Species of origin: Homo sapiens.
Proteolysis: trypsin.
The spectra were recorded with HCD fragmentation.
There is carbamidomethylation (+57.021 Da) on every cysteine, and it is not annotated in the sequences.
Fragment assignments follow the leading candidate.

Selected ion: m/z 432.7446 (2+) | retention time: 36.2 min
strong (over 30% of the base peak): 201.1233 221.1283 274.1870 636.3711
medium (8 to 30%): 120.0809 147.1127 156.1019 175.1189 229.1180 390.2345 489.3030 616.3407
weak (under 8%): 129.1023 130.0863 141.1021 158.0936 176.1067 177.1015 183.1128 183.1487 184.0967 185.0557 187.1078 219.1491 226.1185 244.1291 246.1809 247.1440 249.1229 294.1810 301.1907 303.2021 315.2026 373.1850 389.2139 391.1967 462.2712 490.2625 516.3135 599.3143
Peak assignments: y1 +K = 147.1127, y2 +V = 246.1809, y3 +G = 303.2021, y4 +S = 390.2345, y5 +V = 489.3030, y6 +F = 636.3711, b2 +DI = 229.1180, y1-H2O = 129.1023, y1-NH3 = 130.0863, y4-NH3 2+ = 187.1078, a2 = 201.1233, internal FV-CO = 219.1491, internal VSG-H2O = 226.1185, internal VSG = 244.1291, internal FV = 247.1440, internal FVSG = 391.1967, immonium F = 120.0809
Potential peptides:
1) DIFVSGVK | 0.99
PTMs: none
Precursor mass error: -0.7 ppm
Bond coverage: 6 of 7
Protein: S-adenosyl-L-methionine-dependent tRNA 4-demethylwyosine synthase TYW1 (TYW1, Q9NV66)